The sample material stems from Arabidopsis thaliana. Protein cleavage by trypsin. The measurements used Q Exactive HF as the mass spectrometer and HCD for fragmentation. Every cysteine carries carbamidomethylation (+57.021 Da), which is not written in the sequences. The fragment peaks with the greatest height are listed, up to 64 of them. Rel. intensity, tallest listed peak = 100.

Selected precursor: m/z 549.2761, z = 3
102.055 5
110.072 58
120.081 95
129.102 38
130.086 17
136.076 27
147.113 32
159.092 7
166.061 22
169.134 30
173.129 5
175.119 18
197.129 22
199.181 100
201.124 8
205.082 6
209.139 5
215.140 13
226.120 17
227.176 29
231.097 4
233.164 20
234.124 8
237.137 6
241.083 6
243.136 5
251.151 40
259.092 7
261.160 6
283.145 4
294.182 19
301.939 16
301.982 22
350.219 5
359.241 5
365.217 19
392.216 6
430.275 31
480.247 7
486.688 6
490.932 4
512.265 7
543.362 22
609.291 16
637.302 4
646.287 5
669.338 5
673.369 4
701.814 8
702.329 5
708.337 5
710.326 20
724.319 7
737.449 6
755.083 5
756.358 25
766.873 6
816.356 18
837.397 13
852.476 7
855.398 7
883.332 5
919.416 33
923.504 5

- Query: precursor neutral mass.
  1644.806 Da, i.e. (m/z − 1.00728) × 3.

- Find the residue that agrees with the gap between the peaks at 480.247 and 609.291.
  Gap of 129.044 observed, consistent with residue mass 129.043 for glutamate (E).

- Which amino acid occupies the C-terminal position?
  Lysine, K.

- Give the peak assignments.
  y1 +K	147.113
y2 +F	294.182
y3 +A	365.217
y4 +D	480.247
y5 +E	609.291
y6 +F	756.358
y7 +Y	919.416
y11(2+)	710.326
y12(2+) +L	766.873
b2 +LL	227.176
y1-H2O	129.102
y1-NH3	130.086
y11-NH3(2+)	701.814
a2	199.181
internal-LE-CO	215.140
internal-EE-CO	231.097
internal-EE-H2O	241.083
internal-LE	243.136
internal-EE	259.092
imm(E)	102.055
imm(F)	120.081
imm(Y)	136.076

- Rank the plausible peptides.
  1. LLEENKYFEDAFK (prob. 0.99)

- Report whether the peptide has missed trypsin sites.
  n = 1; after K6.

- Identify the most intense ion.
  The annotation at m/z 199.181 is a2, which stands for the first 2 residues (LL), charge 1+, minus CO.

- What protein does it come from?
  Uncharacterized protein (At5g28740, A0A178ULT4), residues 558 to 570; the same sequence is also encoded elsewhere (other genes: 3).

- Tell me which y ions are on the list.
  y1, y2, y3, y4, y5, y6, y7, y11 and y12.